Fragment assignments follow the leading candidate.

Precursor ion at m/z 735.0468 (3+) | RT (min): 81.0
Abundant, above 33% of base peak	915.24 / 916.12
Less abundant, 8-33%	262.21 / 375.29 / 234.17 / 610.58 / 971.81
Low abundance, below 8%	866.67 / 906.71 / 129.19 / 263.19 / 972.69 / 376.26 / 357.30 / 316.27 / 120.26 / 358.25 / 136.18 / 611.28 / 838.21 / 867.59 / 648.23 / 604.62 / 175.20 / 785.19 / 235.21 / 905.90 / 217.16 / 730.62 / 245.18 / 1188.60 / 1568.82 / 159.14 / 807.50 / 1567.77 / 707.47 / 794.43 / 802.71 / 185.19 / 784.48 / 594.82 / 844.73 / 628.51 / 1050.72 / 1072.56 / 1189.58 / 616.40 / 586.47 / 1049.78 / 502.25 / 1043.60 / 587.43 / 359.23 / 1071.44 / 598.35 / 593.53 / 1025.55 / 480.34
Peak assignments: y17++ 915.24, y2+ or b2+ 262.21, b3+ 375.29, a2+ 234.17, y17+++ 610.58, y18++ or b18++ 971.81, y16++ 866.67, b3+ isotope 376.26, b3-H2O+ 357.30, immonium F 120.26, y15++ 838.21, y18+++ 648.23, y1+ 175.20, b6+ 616.40
Call: NFLPGSGTEVIELCRPLDSR - secure
Modified residues: none | Molecular formula: C95H155N27O31S | Calculated monoisotopic mass: 2202.1103 Da | Precursor error: +3.7 ppm | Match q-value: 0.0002 | Taxon: Mus musculus | Neutral mass: 2202.119 Da

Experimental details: This one is from Mus musculus. Digested with trypsin. Instrument: Orbitrap Fusion; fragmentation: HCD. Low-resolution MS/MS; allow 0.5 m/z on fragment masses.